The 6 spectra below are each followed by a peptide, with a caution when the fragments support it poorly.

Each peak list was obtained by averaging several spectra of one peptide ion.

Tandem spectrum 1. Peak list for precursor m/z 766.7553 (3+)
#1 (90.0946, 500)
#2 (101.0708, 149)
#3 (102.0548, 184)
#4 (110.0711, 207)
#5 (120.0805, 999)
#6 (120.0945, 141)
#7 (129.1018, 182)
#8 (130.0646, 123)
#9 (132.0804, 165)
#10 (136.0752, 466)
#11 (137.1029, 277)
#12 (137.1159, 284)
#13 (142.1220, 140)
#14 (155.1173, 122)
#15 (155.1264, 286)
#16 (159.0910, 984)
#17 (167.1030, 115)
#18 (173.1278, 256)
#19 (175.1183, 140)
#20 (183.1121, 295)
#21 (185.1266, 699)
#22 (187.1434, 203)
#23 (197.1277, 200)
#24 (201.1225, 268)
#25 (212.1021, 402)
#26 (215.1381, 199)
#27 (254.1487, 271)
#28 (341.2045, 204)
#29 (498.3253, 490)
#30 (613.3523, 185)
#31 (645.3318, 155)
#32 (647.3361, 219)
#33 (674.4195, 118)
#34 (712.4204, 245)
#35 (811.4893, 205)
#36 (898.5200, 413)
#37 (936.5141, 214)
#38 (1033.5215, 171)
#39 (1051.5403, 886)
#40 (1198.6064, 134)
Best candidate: LTGM[Oxidation]AFRVPTPNVSVVDLTVR[Label:13C(6)15N(4)] (fairly confident)
What each peak is: 120.0805 is immonium F, 185.1266 is y1+, 187.1434 is a2+, 197.1277 is b2-H2O+, 215.1381 is b2+, 254.1487 is b3-H2O+, 498.3253 is y4+, 613.3523 is y5+, 712.4204 is y6+, 811.4893 is y7+, 898.5200 is y8+

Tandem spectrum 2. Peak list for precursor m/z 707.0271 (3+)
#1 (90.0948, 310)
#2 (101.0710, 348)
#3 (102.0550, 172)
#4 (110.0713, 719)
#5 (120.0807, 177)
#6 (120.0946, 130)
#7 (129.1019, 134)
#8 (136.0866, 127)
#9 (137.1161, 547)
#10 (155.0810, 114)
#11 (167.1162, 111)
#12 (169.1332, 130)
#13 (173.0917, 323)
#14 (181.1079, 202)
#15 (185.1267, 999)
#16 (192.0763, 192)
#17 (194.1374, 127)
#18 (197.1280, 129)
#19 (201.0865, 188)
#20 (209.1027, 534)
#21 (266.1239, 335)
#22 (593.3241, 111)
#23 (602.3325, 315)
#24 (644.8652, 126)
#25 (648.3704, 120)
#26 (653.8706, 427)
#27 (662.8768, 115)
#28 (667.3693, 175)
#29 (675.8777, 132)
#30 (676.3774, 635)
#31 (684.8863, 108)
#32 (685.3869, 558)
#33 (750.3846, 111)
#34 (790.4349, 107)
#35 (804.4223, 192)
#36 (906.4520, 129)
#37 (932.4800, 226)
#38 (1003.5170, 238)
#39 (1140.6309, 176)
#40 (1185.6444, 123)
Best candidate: AHGVITASAGNHAQGVAFSSAR[Label:13C(6)15N(4)] (fairly confident)
What each peak is: 101.0710 is immonium Q, 110.0713 is immonium H, 120.0807 is immonium F, 167.1162 is y1-H2O+, 181.1079 is a2+, 185.1267 is y1+, 209.1027 is b2+, 266.1239 is b3+, 804.4223 is y8+, 932.4800 is y9+, 1003.5170 is y10+

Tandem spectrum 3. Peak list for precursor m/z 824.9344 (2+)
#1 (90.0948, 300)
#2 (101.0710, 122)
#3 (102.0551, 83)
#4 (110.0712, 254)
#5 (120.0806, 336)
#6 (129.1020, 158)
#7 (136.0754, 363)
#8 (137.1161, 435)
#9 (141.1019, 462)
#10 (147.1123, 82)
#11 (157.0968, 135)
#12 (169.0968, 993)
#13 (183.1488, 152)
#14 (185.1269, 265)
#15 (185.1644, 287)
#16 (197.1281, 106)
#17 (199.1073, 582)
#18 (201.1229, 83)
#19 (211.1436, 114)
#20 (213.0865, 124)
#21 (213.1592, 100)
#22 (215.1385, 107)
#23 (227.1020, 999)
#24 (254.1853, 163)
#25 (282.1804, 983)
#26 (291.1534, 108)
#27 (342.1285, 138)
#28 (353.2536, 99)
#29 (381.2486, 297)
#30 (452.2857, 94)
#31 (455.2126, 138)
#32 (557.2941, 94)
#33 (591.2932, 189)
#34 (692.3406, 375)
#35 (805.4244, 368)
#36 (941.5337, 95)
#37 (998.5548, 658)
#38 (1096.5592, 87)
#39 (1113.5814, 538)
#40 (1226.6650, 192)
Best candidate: VLPELN[Deamidated]GK[Deamidated]LTGMAFR[Deamidated] (tentative); KMFELRFGEPAPAR (doubtful)
What each peak is (top candidate): 102.0551 is immonium E, 120.0806 is immonium F, 185.1644 is a2+, 213.1592 is b2+

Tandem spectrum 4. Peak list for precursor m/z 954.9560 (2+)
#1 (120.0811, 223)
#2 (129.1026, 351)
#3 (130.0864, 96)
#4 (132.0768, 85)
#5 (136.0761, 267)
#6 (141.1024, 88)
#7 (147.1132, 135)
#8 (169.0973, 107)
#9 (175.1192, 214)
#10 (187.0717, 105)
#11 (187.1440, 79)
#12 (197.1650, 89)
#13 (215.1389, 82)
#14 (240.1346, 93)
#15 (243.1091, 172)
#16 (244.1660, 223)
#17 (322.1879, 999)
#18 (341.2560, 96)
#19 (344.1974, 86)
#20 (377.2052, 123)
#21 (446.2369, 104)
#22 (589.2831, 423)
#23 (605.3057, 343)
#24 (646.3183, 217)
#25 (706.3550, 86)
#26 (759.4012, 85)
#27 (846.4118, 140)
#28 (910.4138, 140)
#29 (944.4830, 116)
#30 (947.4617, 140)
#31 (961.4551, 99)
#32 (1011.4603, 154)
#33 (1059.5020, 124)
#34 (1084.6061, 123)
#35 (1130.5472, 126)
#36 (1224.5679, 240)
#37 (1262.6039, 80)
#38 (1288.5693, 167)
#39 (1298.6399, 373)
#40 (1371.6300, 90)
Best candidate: LFTF[Deamidated]HADIC[Carbamidomethyl]TLPDTEK (fairly confident)
What each peak is: 120.0811 is immonium F, 129.1026 is y1-H2O+, 130.0864 is y1-NH3+, 147.1132 is y1+, 344.1974 is b3-H2O+, 377.2052 is y3+, 589.2831 is y5+, 1059.5020 is y9-NH3+, 1262.6039 is y11+

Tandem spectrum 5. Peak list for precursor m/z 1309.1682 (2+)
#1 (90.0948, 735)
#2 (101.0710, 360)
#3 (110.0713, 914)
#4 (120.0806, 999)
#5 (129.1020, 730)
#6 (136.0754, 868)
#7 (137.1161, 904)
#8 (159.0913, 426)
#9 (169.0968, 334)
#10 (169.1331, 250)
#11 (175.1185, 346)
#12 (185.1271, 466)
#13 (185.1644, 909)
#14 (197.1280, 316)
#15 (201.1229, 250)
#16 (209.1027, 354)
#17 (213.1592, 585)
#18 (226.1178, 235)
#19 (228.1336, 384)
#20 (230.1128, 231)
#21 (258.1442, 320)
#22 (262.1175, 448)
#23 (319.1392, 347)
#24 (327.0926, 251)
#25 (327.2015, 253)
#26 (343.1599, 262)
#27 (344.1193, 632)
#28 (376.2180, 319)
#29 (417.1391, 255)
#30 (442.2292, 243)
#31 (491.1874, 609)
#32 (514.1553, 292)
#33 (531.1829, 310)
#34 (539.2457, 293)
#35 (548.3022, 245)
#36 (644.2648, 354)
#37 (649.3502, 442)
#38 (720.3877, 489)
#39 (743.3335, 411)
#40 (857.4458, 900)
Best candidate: VINDNFGIIEGLM[Carbamyl]TTVHATTATQK (fairly confident)
What each peak is: 101.0710 is immonium Q, 110.0713 is immonium H, 120.0806 is immonium F, 129.1020 is y1-H2O+, 185.1644 is a2+, 201.1229 is TV internal, 209.1027 is HA internal, 213.1592 is b2+, 228.1336 is IN internal, 230.1128 is TQ internal, 258.1442 is y2-NH3+, 262.1175 is NF internal, 319.1392 is NFG internal, 327.2015 is b3+, 343.1599 is IND internal, 344.1193 is NDN internal, 376.2180 is y3+, 442.2292 is b4+, 491.1874 is NDNF internal, 539.2457 is b5-NH3+, 548.3022 is y5+, 649.3502 is y6+, 720.3877 is y7+, 743.3335 is b7-NH3+, 857.4458 is y8+

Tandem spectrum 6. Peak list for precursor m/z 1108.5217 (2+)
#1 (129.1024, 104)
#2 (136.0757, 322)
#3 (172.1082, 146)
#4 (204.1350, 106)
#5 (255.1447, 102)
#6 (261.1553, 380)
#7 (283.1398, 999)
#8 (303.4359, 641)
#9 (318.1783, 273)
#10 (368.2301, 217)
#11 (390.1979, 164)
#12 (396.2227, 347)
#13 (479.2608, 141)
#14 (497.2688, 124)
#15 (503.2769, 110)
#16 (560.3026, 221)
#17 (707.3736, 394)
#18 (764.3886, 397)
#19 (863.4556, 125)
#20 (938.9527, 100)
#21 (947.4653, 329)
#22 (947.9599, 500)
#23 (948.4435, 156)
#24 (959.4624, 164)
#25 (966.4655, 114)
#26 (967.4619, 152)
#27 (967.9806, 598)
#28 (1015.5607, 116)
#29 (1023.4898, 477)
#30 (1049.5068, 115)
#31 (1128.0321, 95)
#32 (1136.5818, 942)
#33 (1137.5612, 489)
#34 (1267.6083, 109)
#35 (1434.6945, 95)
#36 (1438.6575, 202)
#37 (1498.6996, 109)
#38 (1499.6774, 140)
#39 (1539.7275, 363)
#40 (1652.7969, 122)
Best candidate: SSYPGQITGNM[Oxidation]IC[Acetyl]VGFLEGGK (fairly confident)
What each peak is: 129.1024 is y1-H2O+, 136.0757 is immonium Y, 204.1350 is y2+, 261.1553 is y3+, 390.1979 is y4+, 503.2769 is y5+, 707.3736 is y7+

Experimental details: This one is from Escherichia coli. The method of fragmentation was HCD.